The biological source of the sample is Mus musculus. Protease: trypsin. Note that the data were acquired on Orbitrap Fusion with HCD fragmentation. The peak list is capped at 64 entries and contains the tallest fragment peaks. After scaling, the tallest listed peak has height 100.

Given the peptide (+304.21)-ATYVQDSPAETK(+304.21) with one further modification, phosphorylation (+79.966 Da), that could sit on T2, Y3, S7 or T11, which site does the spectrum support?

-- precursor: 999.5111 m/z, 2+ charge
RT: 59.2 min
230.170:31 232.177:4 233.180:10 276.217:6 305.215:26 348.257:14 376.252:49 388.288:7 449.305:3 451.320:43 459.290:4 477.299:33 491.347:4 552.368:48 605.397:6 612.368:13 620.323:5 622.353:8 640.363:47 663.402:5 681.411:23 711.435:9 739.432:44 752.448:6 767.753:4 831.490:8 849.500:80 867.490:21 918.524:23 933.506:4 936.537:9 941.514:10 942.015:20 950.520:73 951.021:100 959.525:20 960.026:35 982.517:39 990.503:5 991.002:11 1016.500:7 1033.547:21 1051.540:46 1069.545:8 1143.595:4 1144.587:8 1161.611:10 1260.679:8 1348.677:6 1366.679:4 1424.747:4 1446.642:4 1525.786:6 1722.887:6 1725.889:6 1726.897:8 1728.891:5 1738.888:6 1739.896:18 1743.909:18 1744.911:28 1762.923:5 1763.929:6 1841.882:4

The site that agrees with b3 at 640.363, b4 at 739.432 and b6 at 982.517 is S7 and not Y3. On the basis of y2 at 552.368, y3 at 681.411 and y5 at 849.500, the site that fits is S7, not T11. For b3 at 640.363, b4 at 739.432 and b6 at 982.517, S7 gives a match and placement on T2 gives none. The modification is located at S7, i.e. (+304.21)-ATYVQDS(+79.97)PAETK(+304.21).

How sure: 99%
Peaks accounted for:
- 305.215: intact tag
- 348.257: a1
- 376.252: b1
- 449.305: a2
- 451.320: y1
- 459.290: b2-H2O
- 477.299: b2
- 552.368: y2
- 612.368: a3
- 622.353: b3-H2O
- 640.363: b3
- 663.402: y3-H2O
- 681.411: y3
- 711.435: a4
- 739.432: b4
- 752.448: y4
- 831.490: y5-H2O
- 849.500: y5
- 867.490: b5
- 918.524: y6-H3PO4
- 950.520: p-H3PO4 2+
- 951.021: p-H3PO4 2+ isotope
- 982.517: b6
- 990.503: p-H2O 2+
- 991.002: p-NH3 2+
- 1016.500: y6
- 1033.547: y7-H3PO4
- 1051.540: b7-H3PO4
- 1161.611: y8-H3PO4
- 1260.679: y9-H3PO4
- 1348.677: b10-H3PO4
- 1446.642: b10